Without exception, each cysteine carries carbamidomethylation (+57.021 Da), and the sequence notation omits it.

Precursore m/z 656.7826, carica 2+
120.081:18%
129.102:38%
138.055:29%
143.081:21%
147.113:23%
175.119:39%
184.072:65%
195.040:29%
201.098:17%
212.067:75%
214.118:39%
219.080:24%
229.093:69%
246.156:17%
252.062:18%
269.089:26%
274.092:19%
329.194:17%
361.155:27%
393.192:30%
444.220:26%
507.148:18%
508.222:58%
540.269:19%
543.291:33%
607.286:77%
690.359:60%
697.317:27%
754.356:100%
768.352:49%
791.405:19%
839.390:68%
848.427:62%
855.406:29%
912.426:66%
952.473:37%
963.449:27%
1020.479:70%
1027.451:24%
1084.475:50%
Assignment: NNGDGTFVDM[+15.9949]AR 0.99
Calculated mass: 1311.5514 Da
Precursor error: -0.5 ppm
Explained intensity: 66%
Backbone bonds with an ion: 10 of 11
Measured neutral mass: 1311.551 Da
Marked peaks: 120.08: imm(F); 175.12: y1; 201.10: a2; 212.07: b2-NH3; 219.08: int M[+15.9949]A; 229.09: b2; 246.16: y2; 269.09: b3-NH3; 329.19: y3-CH4SO; 393.19: y3; 444.22: y4-CH4SO; 508.22: y4; 543.29: y5-CH4SO; 607.29: y5; 690.36: y6-CH4SO; 754.36: y6; 791.41: y7-CH4SO; 848.43: y8-CH4SO; 855.41: y7; 912.43: y8; 963.45: y9-CH4SO; 1020.48: y10-CH4SO; 1027.45: y9; 1084.48: y10
Probably co-isolated: AAAM[+15.9949]LAASYDNAK [z=2] - 143.08: b2; 147.11: y1; 214.12: b3; 361.16: b4; 697.32: y6; 768.35: y7; 839.39: y8; 952.47: y9

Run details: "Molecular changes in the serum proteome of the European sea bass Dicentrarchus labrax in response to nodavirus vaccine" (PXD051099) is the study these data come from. Sample source (organism): Dicentrarchus labrax. The sample: material: blood serum. Digest: trypsin. Acquisition instrument: Orbitrap Exploris 480.